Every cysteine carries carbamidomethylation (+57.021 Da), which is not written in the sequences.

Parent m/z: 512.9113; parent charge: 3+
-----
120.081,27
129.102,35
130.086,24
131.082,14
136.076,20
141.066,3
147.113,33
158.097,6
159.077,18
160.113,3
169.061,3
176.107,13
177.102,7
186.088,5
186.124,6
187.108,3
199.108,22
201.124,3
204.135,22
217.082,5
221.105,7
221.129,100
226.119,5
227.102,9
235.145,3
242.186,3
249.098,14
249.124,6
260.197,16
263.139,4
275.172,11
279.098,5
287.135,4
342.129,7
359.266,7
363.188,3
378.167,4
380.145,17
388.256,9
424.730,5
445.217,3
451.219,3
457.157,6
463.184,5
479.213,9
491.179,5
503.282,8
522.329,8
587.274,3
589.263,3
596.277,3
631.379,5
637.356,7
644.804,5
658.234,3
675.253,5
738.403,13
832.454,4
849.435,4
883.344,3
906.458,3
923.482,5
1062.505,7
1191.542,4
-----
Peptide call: TFPEDDSNKDLAGK
Match confidence: confident, 99%
Also possible: none in contention
Modified residues: none | Molecular formula: C65H101N17O26 | Error: +1.1 ppm | Matched intensity: 57% | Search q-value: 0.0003 | Species: Treponema denticola
Peak annotations: 147.113 -> y1 | 204.135 -> y2 | 275.172 -> y3 | 388.256 -> y4 | 503.282 -> y5 | 631.379 -> y6 | 832.454 -> y8 | 1062.505 -> y10 | 1191.542 -> y11 | 596.277 -> y11^2+ | 644.804 -> y12^2+ | 249.124 -> b2 | 129.102 -> y1-18 | 130.086 -> y1-17 | 186.124 -> y2-18 | 187.108 -> y2-17 | 587.274 -> y11-18^2+ | 221.129 -> a2 | 199.108 -> int(PE-28) | 227.102 -> int(PE) | 342.129 -> int(PED) | 457.157 -> int(PEDD) | 658.234 -> int(PEDDSN) | 120.081 -> immonium F

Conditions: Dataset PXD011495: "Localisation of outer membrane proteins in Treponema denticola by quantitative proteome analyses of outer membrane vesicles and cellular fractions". Source species: Treponema denticola ATCC 35405. Conditions of this sample: strain: ATCC 35405. Enzyme used for proteolysis: trypsin. Acquisition details: instrument Q Exactive, fragmentation HCD.